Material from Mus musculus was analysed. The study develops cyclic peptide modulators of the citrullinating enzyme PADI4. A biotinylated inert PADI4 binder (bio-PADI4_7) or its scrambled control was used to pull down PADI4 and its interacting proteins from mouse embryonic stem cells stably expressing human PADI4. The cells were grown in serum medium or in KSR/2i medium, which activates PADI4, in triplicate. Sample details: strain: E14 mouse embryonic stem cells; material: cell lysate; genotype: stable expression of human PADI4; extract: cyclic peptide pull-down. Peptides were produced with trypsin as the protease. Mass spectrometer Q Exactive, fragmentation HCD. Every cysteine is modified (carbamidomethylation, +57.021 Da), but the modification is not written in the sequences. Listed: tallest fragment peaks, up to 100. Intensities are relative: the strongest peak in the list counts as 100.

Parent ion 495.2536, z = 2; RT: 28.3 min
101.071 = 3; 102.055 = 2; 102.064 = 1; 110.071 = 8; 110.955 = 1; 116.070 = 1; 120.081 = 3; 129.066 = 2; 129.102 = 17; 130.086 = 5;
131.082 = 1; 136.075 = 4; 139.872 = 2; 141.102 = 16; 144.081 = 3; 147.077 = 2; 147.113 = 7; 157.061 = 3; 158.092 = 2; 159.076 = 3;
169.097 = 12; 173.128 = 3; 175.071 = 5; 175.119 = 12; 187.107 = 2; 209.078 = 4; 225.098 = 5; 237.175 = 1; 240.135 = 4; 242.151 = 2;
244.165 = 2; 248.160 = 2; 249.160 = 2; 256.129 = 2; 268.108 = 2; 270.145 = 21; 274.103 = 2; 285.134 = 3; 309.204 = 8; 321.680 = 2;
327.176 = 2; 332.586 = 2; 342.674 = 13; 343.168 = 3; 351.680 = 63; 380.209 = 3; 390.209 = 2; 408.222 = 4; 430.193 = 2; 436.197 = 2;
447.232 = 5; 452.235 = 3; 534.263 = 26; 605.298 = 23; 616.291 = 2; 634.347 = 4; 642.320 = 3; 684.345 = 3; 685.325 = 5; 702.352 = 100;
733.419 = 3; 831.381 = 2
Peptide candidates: {"SSIPASGSQR": "high"}
Modifications: none
Molecular formula: C39H68N14O16
Theoretical neutral mass: 988.4938 Da
Precursor error: -1.1 ppm
Matched intensity: 72%
Protein match: G2 and S phase-expressed protein 1 (Gtse1, Q8R080)
Residues: 339-348
Measured neutral mass: 988.493 Da
Order not fixed by the main ion series: S8-Q9
Matched peaks: {"y7": 702.352, "y7^2+": 351.680, "y5": 534.263, "y6": 605.298, "b3-18": 270.145, "internal PA-28": 141.102, "y7-18^2+": 342.674, "y1": 175.119, "internal PA": 169.097, "y4": 447.232, "y7-17": 685.325, "b2": 175.071, "y8^2+": 408.222, "internal AS": 159.076, "immonium Q": 101.071, "b2-18": 157.061, "y7-18": 684.345, "y7-17^2+": 343.168, "internal PAS": 256.129, "a2": 147.077, "y1-17": 158.092, "y3": 390.209, "internal AS-28": 131.082}